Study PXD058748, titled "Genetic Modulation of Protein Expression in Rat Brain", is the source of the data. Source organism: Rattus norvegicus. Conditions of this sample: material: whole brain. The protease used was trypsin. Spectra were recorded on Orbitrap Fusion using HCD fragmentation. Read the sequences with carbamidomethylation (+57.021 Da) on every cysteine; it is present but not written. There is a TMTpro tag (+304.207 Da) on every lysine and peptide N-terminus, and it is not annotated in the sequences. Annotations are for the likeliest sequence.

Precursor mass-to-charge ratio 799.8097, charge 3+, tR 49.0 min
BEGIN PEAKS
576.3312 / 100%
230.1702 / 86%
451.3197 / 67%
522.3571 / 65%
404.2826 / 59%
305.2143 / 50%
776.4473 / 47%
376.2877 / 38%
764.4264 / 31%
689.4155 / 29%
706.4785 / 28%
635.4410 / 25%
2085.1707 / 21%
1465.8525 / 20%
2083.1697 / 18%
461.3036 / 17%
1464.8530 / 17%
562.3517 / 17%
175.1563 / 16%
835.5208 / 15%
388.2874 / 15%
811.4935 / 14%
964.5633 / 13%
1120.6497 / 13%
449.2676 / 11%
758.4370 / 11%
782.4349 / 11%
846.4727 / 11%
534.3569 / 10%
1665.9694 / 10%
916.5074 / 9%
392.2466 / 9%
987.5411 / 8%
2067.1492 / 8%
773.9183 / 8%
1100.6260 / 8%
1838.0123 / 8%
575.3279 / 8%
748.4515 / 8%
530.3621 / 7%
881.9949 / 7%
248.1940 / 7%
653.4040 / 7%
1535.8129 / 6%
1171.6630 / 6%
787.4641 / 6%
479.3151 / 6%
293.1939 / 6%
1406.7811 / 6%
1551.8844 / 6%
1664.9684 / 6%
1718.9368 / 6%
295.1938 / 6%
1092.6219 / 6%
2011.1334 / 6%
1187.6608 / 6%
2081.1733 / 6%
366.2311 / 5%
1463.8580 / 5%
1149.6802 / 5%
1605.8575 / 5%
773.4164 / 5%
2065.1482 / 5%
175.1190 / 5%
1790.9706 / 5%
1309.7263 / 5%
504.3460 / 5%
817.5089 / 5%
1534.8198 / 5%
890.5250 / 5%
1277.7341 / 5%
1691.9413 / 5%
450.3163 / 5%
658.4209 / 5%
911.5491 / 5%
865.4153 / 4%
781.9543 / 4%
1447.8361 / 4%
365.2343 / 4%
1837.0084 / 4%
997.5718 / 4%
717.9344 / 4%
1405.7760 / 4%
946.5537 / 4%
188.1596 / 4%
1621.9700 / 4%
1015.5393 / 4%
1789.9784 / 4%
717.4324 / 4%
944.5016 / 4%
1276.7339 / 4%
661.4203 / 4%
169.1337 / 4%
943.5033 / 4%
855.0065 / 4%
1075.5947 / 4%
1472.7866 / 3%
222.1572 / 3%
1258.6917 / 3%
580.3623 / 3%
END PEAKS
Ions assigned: 451.3197 -> y1 +K | 522.3571 -> y2 +A | 635.4410 -> y3 +L | 706.4785 -> y4 +A | 835.5208 -> y5 +E | 964.5633 -> y6 +E | 1092.6219 -> y7 +Q | 1621.9700 -> y9 +PK | 811.4935 -> y9++ | 855.0065 -> y10++ +S | 911.5491 -> y11++ +L | 997.5718 -> y13++ +GD | 404.2826 -> b1 +V | 461.3036 -> b2 +G | 576.3312 -> b3 +D | 689.4155 -> b4 +L | 776.4473 -> b5 +S | 653.4040 -> b7++ +PK | 717.4324 -> b8++ +Q | 781.9543 -> b9++ +E | 1691.9413 -> b10 +E | 846.4727 -> b10++ | 881.9949 -> b11++ +A | 504.3460 -> y2-H2O | 817.5089 -> y5-H2O | 946.5537 -> y6-H2O | 1075.5947 -> y7-NH3 | 758.4370 -> b5-H2O | 376.2877 -> a1 | 661.4203 -> a4 | 748.4515 -> a5 | 530.3621 -> internal-PK | 658.4209 -> internal-PKQ | 787.4641 -> internal-PKQE | 916.5074 -> internal-PKQEE | 987.5411 -> internal-PKQEEA | 305.2143 -> cleaved tag | 717.9344 -> b8++ isotope
Candidates:
1. VGDLSPKQEEALAK | 99%
Calculated mass: 2396.4097 Da
Explained intensity: 56%
Bond coverage: 12 of 13
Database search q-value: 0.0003
Species: Rattus norvegicus
Observed mass: 2396.407 Da